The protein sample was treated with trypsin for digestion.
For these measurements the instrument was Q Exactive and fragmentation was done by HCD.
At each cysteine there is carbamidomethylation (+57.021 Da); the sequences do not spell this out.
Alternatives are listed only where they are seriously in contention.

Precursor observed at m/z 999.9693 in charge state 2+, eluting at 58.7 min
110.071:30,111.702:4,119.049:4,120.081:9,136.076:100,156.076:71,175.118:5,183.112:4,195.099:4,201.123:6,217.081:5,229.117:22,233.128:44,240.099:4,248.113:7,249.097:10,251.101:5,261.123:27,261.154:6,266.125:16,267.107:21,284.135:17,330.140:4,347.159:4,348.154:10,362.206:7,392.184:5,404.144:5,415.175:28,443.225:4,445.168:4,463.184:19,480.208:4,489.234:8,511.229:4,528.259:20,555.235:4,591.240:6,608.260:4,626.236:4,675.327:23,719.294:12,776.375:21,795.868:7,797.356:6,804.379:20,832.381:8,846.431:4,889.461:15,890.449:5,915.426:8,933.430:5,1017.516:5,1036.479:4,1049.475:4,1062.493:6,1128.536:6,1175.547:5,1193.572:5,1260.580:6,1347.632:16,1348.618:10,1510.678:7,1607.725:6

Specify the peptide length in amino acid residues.
It has 16 residues.

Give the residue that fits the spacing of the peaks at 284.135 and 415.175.
A difference of 131.040 is observed; it matches methionine (M), residue mass 131.040.

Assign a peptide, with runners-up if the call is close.
LDYPYSDQQLTFLMQH - 99%

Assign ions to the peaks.
156.076: y1, 284.135: y2, 415.175: y3, 528.259: y4, 675.327: y5, 776.375: y6, 889.461: y7, 1017.516: y8, 1347.632: y11, 804.379: y13++, 229.117: b2, 392.184: b3, 489.234: b4, 266.125: y2-H2O, 267.107: y2-NH3, 511.229: y4-NH3, 795.868: y13-NH3++, 201.123: a2, 233.128: int. YP-CO, 251.101: int. YS, 261.123: int. YP, 348.154: int. PYS, 362.206: int. LTF, 463.184: int. PYSD, 591.240: int. PYSDQ, 719.294: int. PYSDQQ, 110.071: Imm-H, 120.081: Imm-F, 136.076: Imm-Y

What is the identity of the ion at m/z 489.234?
Ion: b4. m/z: 489.234. Corresponds to the first 4 residues (LDYP), charge 1+.

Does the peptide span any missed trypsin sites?
None were missed.